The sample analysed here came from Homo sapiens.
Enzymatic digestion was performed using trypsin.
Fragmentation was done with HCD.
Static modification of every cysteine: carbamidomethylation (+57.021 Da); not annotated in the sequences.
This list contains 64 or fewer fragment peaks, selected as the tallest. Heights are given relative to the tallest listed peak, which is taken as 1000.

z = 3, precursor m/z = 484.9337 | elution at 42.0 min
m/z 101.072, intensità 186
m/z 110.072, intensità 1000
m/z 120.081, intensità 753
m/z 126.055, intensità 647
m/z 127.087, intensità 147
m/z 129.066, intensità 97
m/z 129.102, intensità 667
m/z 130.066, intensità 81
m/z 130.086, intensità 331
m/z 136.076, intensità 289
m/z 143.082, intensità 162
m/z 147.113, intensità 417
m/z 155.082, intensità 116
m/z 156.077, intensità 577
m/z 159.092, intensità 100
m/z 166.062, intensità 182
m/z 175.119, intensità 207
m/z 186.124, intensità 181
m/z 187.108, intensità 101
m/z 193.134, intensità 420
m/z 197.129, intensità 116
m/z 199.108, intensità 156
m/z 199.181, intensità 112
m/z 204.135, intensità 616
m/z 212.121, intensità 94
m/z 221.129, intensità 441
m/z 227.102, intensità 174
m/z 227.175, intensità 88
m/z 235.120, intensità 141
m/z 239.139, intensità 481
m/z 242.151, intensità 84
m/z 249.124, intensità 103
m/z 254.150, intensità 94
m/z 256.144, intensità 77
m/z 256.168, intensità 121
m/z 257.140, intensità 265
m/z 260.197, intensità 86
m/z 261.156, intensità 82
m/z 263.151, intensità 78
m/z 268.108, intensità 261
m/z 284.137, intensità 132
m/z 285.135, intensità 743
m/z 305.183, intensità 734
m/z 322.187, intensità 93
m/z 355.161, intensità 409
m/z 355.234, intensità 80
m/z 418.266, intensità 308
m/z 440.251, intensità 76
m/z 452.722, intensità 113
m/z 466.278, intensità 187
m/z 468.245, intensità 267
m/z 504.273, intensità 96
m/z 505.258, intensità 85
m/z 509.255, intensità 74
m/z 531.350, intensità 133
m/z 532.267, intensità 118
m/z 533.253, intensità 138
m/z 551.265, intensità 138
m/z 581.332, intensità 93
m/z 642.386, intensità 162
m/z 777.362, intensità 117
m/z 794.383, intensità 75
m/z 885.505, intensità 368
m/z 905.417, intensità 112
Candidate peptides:
#1 [Acetyl]-QLFHPEQLITGK 70%
#2 [Acetyl]-QIFHPEQLITGK 30%
I/L variants: identical fragment masses.
Neutral mass: 1451.779 Da
Fragment ions (best match):
147.113 → y1
204.135 → y2
305.183 → y3
418.266 → y4
531.350 → y5
885.505 → y8
794.383 → b6
129.102 → y1-H2O
130.086 → y1-NH3
186.124 → y2-H2O
187.108 → y2-NH3
642.386 → y6-NH3
551.265 → b4-NH3
777.362 → b6-NH3
905.417 → b7-NH3
452.722 → b7-H2O 2+
143.082 → a1
256.168 → a2
355.161 → int(PEQ)
355.234 → int(QLI)
468.245 → int(PEQL)
581.332 → int(PEQLI)
101.072 → imm Q
110.072 → imm H
120.081 → imm F